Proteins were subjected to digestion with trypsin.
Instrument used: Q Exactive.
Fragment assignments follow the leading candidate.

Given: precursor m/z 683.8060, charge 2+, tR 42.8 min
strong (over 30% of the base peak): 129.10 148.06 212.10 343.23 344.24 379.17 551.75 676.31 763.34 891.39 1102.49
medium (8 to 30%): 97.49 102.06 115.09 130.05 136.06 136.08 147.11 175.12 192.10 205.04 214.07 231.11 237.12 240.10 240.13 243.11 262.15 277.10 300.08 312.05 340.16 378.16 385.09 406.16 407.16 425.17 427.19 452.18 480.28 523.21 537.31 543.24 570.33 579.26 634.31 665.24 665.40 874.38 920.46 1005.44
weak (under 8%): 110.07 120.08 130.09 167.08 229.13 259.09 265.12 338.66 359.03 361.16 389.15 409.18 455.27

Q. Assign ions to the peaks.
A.
175.12	y1
262.15	y2
579.26	y5
676.31	y6
338.66	y6^2
763.34	y7
891.39	y8
1005.44	y9
1102.49	y10
551.75	y10^2
265.12	b2
874.38	y8-17
237.12	a2
340.16	internal PNQ
427.19	internal PNQS
102.06	Imm-E
136.08	Imm-Y

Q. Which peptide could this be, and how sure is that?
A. YTPNQSPGMESR
Estimated probability: 0.99
Could also be: none

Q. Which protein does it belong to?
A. G protein-regulated inducer of neurite outgrowth 1 (GPRIN1, H9FPJ5, Macaca mulatta), residues 59 to 70.